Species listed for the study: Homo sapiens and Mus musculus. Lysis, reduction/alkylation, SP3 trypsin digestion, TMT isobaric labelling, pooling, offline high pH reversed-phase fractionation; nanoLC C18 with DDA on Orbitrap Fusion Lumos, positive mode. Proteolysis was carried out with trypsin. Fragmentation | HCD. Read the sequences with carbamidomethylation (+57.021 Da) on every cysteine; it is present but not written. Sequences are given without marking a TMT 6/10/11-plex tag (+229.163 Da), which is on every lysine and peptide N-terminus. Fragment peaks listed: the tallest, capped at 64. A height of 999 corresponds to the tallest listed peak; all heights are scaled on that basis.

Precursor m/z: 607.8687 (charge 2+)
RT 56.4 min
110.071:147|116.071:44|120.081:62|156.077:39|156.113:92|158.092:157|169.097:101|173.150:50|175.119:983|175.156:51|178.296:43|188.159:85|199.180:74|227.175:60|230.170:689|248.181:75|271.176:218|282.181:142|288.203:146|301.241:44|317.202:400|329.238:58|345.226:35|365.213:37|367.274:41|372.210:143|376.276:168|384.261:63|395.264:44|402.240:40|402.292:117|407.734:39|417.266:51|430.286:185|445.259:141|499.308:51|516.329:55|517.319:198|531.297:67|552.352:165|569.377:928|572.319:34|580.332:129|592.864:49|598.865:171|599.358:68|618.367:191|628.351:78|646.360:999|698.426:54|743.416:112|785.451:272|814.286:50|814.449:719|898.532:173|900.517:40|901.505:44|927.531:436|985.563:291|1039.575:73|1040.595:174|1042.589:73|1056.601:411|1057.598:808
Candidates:
* SISEPALLR (almost certain, 99%)
Modifications: only the fixed ones
Intensity explained: 68%
Bonds covered: 8 of 8
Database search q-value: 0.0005
Precursor neutral mass: 1213.723 Da
Residues whose order the peaks leave open: none
Peak annotations: [(175.12, "y1"), (288.20, "y2"), (569.38, "y5"), (698.43, "y6"), (785.45, "y7"), (898.53, "y8"), (317.20, "b1"), (430.29, "b2"), (517.32, "b3"), (646.36, "b4"), (743.42, "b5"), (814.45, "b6"), (927.53, "b7"), (158.09, "y1-NH3"), (271.18, "y2-NH3"), (384.26, "y3-NH3"), (552.35, "y5-NH3"), (499.31, "b3-H2O"), (628.35, "b4-H2O"), (402.29, "a2"), (618.37, "a4"), (598.87, "parent-H2O^2"), (599.36, "parent-NH3^2"), (169.10, "int. PA"), (199.18, "int. LL-CO"), (227.18, "int. LL"), (282.18, "int. PAL"), (395.26, "int. PALL"), (230.17, "tag ion")]